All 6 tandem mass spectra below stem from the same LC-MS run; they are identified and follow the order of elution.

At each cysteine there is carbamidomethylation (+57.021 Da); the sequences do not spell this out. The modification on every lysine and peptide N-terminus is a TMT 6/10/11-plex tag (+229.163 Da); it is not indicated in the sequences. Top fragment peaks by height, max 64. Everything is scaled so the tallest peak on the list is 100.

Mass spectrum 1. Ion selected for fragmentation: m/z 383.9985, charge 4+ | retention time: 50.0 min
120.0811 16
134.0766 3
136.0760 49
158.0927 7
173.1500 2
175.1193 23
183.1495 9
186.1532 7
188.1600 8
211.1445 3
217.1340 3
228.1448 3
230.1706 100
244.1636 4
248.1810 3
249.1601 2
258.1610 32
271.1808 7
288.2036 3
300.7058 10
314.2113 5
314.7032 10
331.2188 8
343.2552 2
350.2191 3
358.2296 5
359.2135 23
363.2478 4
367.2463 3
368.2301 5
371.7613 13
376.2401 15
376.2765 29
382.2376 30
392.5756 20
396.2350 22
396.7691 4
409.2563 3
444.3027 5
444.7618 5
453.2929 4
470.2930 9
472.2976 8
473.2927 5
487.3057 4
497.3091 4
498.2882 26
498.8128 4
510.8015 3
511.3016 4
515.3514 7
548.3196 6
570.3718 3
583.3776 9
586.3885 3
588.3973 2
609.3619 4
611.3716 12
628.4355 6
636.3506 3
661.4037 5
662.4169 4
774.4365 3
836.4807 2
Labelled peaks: y1 +K at 376.2765, y4²⁺ +PLR at 371.7613, y5²⁺ +Y at 453.2929, b1 +E at 359.2135, b2²⁺ +R at 258.1610, b3²⁺ +L at 314.7032, b4²⁺ +Y at 396.2350, b5²⁺ +P at 444.7618, y2-NH3 at 515.3514, y3-NH3 at 628.4355, y4-NH3²⁺ at 363.2478, b2-H2O at 497.3091, b2-NH3 at 498.2882, b3-NH3 at 611.3716, b4-NH3 at 774.4365, a1 at 331.2188, internal PL-CO at 183.1495, internal PL at 211.1445, internal PLR at 367.2463, Imm-Y at 136.0760, tag ion at 230.1706
Candidate: ERLYPLRK - almost certain
Modifications: only the fixed ones
Molecular formula: C65[13C]8H123N17[15N]2O16
From protein: Large ribosomal subunit protein uL29 (Rpl35, Q6ZWV7)
Position in protein: 111-118

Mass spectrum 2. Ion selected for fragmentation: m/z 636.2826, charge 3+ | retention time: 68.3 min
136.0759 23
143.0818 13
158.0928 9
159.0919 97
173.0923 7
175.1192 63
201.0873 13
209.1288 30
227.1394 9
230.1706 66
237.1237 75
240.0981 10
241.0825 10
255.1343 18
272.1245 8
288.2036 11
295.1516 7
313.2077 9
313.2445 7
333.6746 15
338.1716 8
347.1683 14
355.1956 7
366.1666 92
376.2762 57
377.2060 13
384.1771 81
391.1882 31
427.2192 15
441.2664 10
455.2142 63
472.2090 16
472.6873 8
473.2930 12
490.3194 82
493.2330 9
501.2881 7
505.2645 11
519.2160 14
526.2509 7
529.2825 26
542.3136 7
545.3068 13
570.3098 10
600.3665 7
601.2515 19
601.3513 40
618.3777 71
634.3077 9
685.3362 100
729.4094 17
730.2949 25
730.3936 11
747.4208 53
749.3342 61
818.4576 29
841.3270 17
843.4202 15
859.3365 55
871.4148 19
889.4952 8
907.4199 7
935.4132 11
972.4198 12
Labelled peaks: y1 +R at 175.1192, y3 +CH at 472.2090, y4 +E at 601.2515, y5 +E at 730.2949, y6 +E at 859.3365, y7 +I at 972.4198, b1 +M(+15.99) at 377.2060, b2 +Q at 505.2645, b3 +E at 634.3077, b4 +D at 749.3342, b5 +W at 935.4132, y1-NH3 at 158.0928, y2-NH3 at 295.1516, y6-H2O at 841.3270, b2-CH4SO at 441.2664, b3-CH4SO at 570.3098, b4-CH4SO at 685.3362, b5-CH4SO at 871.4148, a5 at 907.4199, Imm-W at 159.0919, tag ion at 230.1706
Candidate: M(+15.99)QEDWIEEECHR - almost certain
Modifications: oxidation on M1
Molecular formula: C76[13C]4H120N21[15N]O28S2
From protein: Syntaphilin (Snph, Q80U23)
Position in protein: 117-128

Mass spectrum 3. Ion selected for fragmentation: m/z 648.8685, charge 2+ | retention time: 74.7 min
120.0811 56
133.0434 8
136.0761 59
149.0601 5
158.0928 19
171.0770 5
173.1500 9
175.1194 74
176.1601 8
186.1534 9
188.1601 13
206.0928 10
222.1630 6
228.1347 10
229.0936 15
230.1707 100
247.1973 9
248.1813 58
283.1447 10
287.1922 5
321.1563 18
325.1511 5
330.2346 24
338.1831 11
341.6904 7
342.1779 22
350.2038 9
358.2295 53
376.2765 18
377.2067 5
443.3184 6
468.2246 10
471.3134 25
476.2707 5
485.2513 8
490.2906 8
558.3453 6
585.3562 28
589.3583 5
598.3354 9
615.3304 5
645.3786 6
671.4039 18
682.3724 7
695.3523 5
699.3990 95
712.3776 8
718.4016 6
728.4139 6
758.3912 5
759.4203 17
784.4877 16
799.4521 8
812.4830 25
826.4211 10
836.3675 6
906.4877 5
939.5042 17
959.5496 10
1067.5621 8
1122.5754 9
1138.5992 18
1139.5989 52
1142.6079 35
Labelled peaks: y1 +R at 175.1194, y2 +Y at 338.1831, y3 +F at 485.2513, y4 +I at 598.3354, y5 +N at 712.3776, y6 +N at 826.4211, y7 +I at 939.5042, b1 +Q at 358.2295, b2 +I at 471.3134, b3 +N at 585.3562, b4 +N at 699.3990, b5 +I at 812.4830, b6 +F at 959.5496, y1-NH3 at 158.0928, y2-NH3 at 321.1563, y3-NH3 at 468.2246, y5-NH3 at 695.3523, b4-NH3 at 682.3724, a1 at 330.2346, a2 at 443.3184, a4 at 671.4039, a5 at 784.4877, internal IN at 228.1347, internal NN at 229.0936, internal INN at 342.1779, Imm-F at 120.0811, Imm-Y at 136.0761, tag ion at 230.1707
Candidate: QINNIFYR - almost certain
Modifications: only the fixed ones
Molecular formula: C57[13C]4H94N15[15N]O15
From protein: Serine/threonine-protein phosphatase 2A 56 kDa regulatory subunit gamma isoform (Ppp2r5c, Q60996)
Position in protein: 203-210

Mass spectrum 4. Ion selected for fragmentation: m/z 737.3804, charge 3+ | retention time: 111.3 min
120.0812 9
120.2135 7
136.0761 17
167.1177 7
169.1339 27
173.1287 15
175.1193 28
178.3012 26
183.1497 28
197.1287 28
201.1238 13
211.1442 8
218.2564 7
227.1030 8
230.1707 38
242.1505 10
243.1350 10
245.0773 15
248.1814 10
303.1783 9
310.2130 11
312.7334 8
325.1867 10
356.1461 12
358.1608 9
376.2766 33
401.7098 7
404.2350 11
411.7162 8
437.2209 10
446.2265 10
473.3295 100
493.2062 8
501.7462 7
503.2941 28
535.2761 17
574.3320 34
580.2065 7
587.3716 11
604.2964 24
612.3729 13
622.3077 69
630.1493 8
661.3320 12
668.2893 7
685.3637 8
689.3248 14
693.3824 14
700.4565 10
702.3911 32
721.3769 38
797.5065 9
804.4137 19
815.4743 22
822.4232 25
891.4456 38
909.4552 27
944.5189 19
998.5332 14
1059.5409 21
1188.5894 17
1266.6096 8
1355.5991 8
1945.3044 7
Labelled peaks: y1 +R at 175.1193, y2 +Q at 303.1783, y4 +SI at 503.2941, y5 +A at 574.3320, y6 +Q at 702.3911, y7 +L at 815.4743, y8 +E at 944.5189, y9 +D at 1059.5409, y10 +E at 1188.5894, b2 +SS at 404.2350, b3 +M at 535.2761, b4 +S at 622.3077, b5 +V at 721.3769, b6 +T at 822.4232, b7 +S at 909.4552, b10 +LED at 1266.6096, y6-NH3 at 685.3637, b4-H2O at 604.2964, b6-H2O at 804.4137, b7-H2O at 891.4456, a5 at 693.3824, internal VT-CO at 173.1287, internal VT at 201.1238, internal LQ at 242.1505, internal LE at 243.1350, internal ED at 245.0773, internal LED at 358.1608, tag ion at 230.1707
Candidate: SSMSVTSLEDELQASIQR - almost certain
Modifications: only the fixed ones
Molecular formula: C88[13C]4H157N24[15N]O35S
From protein: Sideroflexin-1 (Sfxn1, Q99JR1)
Position in protein: 291-308

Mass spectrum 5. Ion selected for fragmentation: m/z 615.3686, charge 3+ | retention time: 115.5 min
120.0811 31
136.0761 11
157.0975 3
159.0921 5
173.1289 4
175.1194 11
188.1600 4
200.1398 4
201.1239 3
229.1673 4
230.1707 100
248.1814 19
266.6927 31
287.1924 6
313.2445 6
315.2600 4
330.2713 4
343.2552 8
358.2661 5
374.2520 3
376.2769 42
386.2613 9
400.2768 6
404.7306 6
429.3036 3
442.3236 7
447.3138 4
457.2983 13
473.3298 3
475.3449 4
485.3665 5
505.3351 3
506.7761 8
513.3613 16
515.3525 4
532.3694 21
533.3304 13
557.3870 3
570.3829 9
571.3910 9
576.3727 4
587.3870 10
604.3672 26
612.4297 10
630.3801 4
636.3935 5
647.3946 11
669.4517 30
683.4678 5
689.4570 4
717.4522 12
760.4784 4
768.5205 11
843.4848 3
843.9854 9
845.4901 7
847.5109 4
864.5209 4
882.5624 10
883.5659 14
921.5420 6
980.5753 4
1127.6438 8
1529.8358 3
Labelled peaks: y1 +R at 175.1194, y2²⁺ +K at 266.6927, y6 at 980.5753, y7 +F at 1127.6438, b1 +G at 287.1924, b2 +V at 386.2613, b3 +F at 533.3304, b4 +A at 604.3672, b5 +I at 717.4522, b6 +F at 864.5209, b7 +G at 921.5420, y2-NH3 at 515.3525, y3-NH3 at 630.3801, a2 at 358.2661, a3 at 505.3351, a4 at 576.3727, a5 at 689.4570, Imm-F at 120.0811, Imm-Y at 136.0761, tag ion at 230.1707
Candidate: GVFAIFGLYDKR - almost certain
Modifications: only the fixed ones
Molecular formula: C83[13C]8H140N18[15N]2O20
Looks chimeric with: LGLVGVNLSLDGVK, 3+, precursor 614.72. Ions: y1 at 376.2769, b2 at 400.2768, y2 at 475.3449, b3 at 513.3613, y3 at 532.3694, b4 at 612.4297, y4 at 647.3946, b5 at 669.4517, y5 at 760.4784, b6 at 768.5205, y6 at 847.5109, b7 at 882.5624

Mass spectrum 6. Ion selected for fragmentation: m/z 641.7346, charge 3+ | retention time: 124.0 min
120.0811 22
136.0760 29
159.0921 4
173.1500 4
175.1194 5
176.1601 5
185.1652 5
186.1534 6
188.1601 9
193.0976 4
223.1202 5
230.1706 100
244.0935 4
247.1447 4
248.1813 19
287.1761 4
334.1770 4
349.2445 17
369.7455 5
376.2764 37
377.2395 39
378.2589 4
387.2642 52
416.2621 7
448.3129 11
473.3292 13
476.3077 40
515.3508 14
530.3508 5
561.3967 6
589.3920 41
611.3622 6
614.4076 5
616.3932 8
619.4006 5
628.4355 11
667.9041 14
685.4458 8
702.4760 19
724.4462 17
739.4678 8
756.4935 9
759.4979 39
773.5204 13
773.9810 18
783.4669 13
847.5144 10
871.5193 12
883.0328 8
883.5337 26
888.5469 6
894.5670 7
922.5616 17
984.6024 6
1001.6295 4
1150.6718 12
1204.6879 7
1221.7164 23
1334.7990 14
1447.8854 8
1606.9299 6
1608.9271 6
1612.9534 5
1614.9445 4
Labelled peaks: y1 +K at 376.2764, y4 +QLR at 773.5204, y4²⁺ at 387.2642, y5 +D at 888.5469, y6 +L at 1001.6295, y8 +GY at 1221.7164, y8²⁺ at 611.3622, y9 +L at 1334.7990, y9²⁺ at 667.9041, y10 +L at 1447.8854, y10²⁺ at 724.4462, y11²⁺ +V at 773.9810, b1 +F at 377.2395, b2 +V at 476.3077, b3 +L at 589.3920, b4 +L at 702.4760, b5 +G at 759.4979, b6 +Y at 922.5616, b8 +LD at 1150.6718, y2-NH3 at 515.3508, y3-NH3 at 628.4355, y4-NH3 at 756.4935, y5-NH3 at 871.5193, y6-NH3 at 984.6024, y8-NH3 at 1204.6879, a1 at 349.2445, a2 at 448.3129, a3 at 561.3967, a6 at 894.5670, internal DQ at 244.0935, internal LGY at 334.1770, Imm-F at 120.0811, Imm-Y at 136.0760, tag ion at 230.1706
Candidate: FVLLGYLDQLRK - almost certain
Modifications: only the fixed ones
Molecular formula: C86[13C]8H153N19[15N]2O21
From protein: DnaJ homolog subfamily C member 16 (Dnajc16, Q80TN4)
Position in protein: 474-485

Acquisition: The sample was taken from Mus musculus. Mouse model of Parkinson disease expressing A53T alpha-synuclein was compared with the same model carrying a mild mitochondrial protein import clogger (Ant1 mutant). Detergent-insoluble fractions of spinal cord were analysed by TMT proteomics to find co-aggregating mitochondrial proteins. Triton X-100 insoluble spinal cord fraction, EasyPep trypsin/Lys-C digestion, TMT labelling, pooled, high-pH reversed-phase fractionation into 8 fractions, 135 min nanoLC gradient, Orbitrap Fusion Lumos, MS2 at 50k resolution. The sample was digested using trypsin. The mass spectrometer was Orbitrap Fusion Lumos.